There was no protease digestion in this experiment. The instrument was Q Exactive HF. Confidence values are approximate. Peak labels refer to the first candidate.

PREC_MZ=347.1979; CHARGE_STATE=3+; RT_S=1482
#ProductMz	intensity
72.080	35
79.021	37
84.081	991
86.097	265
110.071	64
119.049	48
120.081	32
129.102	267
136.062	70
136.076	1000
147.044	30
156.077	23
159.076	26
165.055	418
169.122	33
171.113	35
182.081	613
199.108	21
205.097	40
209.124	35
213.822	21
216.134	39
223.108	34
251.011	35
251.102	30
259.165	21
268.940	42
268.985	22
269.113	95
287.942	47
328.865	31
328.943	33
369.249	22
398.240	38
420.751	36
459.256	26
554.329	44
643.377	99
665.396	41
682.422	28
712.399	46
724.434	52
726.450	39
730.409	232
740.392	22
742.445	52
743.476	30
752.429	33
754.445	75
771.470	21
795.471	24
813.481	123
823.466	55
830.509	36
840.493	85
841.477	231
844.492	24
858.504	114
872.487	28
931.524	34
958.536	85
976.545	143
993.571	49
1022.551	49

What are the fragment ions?
84.081 immonium K-NH3 | 86.097 immonium L/I | 136.076 immonium Y | 159.076 int. AS | 182.081 y1 | 199.108 b2-NH3 | 216.134 b2 | 251.102 y2-H2O | 269.113 y2 | 420.751 b8-H2O^2 | 459.256 b4 | 682.422 b6-H2O | 743.476 a7 | 754.445 b7-NH3 | 771.470 b7 | 830.509 a8 | 840.493 b8-H2O | 841.477 b8-NH3 | 858.504 b8

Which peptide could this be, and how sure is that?
KSKDKIASY (high)